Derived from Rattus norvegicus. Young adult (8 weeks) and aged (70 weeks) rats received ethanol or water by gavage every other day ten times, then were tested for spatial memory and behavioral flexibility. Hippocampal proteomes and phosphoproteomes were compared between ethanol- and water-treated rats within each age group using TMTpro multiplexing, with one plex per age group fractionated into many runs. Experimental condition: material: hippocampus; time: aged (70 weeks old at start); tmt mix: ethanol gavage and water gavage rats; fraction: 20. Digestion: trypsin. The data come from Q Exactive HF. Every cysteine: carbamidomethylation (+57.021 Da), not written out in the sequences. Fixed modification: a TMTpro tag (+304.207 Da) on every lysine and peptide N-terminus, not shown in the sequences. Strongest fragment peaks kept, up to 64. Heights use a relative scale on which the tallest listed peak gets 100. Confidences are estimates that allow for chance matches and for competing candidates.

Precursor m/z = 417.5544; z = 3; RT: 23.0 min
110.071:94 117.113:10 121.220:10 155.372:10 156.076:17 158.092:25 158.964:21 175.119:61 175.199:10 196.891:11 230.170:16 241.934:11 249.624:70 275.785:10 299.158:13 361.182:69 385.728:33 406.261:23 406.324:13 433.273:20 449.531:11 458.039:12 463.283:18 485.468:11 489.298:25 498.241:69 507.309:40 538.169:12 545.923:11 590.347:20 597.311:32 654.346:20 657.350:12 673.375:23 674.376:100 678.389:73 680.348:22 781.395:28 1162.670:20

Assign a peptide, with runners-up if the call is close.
{"TTM[+15.9949]VHGER": 0.99}

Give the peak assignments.
110.071 imm. H, 249.624 y4++, 361.182 y3+, 498.241 y4+, 175.119 y1+, 507.309 b2+, 597.311 y5+, 781.395 y7-CH4SO+, 158.092 y1-NH3+, 489.298 b2-H2O+, 406.261 b1+, 680.348 y6-CH4SO+, 590.347 b3-CH4SO+, 654.346 b3+, 299.158 y5++

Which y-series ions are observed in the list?
y1, y3, y4 and y5.

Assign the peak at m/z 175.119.
m/z 175.119 is labelled y1+, which refers to the last residue (R), charge 1+.

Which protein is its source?
Ankyrin 2 (Ank2, F1M5N3), residues 3927 to 3934.